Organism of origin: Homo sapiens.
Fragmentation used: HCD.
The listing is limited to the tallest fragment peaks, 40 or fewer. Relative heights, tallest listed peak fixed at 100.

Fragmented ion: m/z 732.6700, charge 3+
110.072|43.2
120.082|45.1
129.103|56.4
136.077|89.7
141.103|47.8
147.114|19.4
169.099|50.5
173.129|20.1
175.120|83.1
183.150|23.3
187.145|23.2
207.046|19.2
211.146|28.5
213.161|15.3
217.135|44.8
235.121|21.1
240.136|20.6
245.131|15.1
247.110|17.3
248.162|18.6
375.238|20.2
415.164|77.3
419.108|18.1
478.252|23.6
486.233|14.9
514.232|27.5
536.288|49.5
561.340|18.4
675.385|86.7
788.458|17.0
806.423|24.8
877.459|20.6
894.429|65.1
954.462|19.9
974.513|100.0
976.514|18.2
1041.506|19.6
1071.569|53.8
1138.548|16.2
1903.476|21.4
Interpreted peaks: 175.120 [y1], 375.238 [y3], 561.340 [y5], 675.385 [y6], 806.423 [y7], 877.459 [y8], 974.513 [y9], 1071.569 [y10], 536.288 [y10^2], 136.077 [Imm-Y]
Potential peptides:
1) (ac)-GYTVC(cam)VDC(cam)QPPAMNSVSLR, 90%
Formula: C91H146N26O31S3
Precursor error: +3.3 ppm
Explained intensity: 39%
Cleavages seen: 8 of 18
Protein match: Somatomedin-B and thrombospondin type-1 domain-containing protein (SBSPON, Q8IVN8)
Location: 198-216
Taxon: Homo sapiens
Measured neutral mass: 2194.988 Da
Stretches of unproven order: G1-Q9, S15-V16, S17-L18